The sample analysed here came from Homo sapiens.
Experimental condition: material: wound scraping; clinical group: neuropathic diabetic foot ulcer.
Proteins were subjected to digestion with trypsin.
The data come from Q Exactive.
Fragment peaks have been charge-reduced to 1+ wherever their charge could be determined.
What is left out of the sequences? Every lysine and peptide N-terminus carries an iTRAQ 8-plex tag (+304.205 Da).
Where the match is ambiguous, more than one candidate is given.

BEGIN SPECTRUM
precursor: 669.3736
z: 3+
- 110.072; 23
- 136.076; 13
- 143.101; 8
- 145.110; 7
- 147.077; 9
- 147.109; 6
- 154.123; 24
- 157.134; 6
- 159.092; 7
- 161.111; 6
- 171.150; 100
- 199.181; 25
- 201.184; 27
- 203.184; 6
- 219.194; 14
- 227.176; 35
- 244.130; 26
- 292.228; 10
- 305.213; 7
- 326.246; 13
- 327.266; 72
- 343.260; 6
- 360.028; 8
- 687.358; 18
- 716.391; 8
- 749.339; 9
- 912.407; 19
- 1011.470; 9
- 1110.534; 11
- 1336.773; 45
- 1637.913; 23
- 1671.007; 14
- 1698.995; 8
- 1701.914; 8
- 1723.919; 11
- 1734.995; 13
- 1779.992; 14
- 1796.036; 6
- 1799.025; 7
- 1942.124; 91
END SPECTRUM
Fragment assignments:
147.077 → y_1
244.130 → y_2
305.213 → whole tag
1698.995 → b_9-CH4SO
ID: M[+15.9949]SMKIRPFFPQ
Match probability: 20%
Also possible: MSM[+15.9949]KIRPFFPQ (prob. 10%); anything else (prob. 70%)
Observed mass: 2005.099 Da